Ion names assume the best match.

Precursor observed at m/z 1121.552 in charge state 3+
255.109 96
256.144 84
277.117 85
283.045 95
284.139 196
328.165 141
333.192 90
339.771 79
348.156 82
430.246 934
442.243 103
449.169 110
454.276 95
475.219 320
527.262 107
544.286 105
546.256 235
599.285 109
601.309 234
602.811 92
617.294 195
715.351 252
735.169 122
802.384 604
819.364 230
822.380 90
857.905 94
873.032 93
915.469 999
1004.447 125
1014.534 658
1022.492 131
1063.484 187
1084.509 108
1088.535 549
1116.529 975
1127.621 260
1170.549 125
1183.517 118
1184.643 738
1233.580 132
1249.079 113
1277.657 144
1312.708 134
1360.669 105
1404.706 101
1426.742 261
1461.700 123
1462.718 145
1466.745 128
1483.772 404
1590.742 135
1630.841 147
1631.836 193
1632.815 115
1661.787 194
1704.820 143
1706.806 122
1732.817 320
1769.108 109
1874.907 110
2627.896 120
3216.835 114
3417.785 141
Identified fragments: [(333.192, "y2 +WK"), (430.246, "y3 +P"), (544.286, "y4 +N"), (601.309, "y5 +G"), (715.351, "y6 +N"), (802.384, "y7 +S"), (915.469, "y8 +L"), (1014.534, "y9 +V"), (1127.621, "y10 +L"), (1184.643, "y11 +G"), (1312.708, "y12 +Q"), (1426.742, "y13 +N"), (1483.772, "y14 +G"), (1630.841, "y15 +F"), (449.169, "b4"), (819.364, "b7 +VDR"), (1116.529, "b10 +PSI"), (1461.700, "b13 +PTF"), (1590.742, "b14 +E"), (1661.787, "b15 +A"), (1732.817, "b16 +A"), (527.262, "y4-NH3"), (1466.745, "y14-NH3"), (857.905, "b16-H2O(2+)"), (1088.535, "a10"), (1704.820, "a16"), (256.144, "internal PW-CO"), (277.117, "internal FE"), (284.139, "internal PW"), (348.156, "internal FEA"), (454.276, "internal RPSI"), (475.219, "internal PTFE"), (546.256, "internal PTFEA"), (617.294, "internal PTFEAA"), (1631.836, "y15 13C")]
Candidate: GEDFVDRPSIPTFEAAFGNQGLVLSNGNPWK
Probability correct: 0.99
PTMs: none
Chemical formula: C152H224N40O47
Calculated mass: 3361.6368 Da
Protein's organism: Sparus aurata

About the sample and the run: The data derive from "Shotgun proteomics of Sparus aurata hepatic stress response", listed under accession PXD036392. Biological source: Sparus aurata. Conditions of this sample: material: liver; trial: net handling; time: 45 days. Enzyme: trypsin. Instrument = Q Exactive.